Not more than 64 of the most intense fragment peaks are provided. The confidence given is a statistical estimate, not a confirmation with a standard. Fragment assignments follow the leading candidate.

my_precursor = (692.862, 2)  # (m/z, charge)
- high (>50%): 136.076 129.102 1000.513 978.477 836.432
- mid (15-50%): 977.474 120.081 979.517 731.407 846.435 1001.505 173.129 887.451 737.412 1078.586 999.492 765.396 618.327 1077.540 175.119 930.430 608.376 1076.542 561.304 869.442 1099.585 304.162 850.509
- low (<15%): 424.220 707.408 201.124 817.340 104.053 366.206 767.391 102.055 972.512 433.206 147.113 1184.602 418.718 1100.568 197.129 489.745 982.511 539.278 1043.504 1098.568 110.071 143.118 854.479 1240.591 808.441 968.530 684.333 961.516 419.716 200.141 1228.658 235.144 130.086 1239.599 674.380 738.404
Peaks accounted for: y1 at 147.113 | y3 at 424.220 | y6 at 707.408 | y7 at 854.479 | y8 at 968.530 | y10 at 1184.602 | b2 at 201.124 | b9 at 961.516 | y1-H2O at 129.102 | y1-NH3 at 130.086 | a2 at 173.129 | Imm-E at 102.055 | Imm-F at 120.081 | Imm-Y at 136.076
Plausible peptides:
- SLSENFGLLNYK, 99%
Calculated mass: 1383.7034 Da
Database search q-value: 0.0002

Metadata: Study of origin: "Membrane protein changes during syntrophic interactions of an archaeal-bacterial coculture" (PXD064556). Species listed for the study: Nitratidesulfovibrio vulgaris str. Hildenborough and Methanococcus maripaludis S2. Sample details: treatment: monoculture; material: whole cells; medium: CCMA medium, anaerobic, 37 °C; time: stationary phase. enzyme=trypsin. Measured on Orbitrap Exploris 480 (HCD).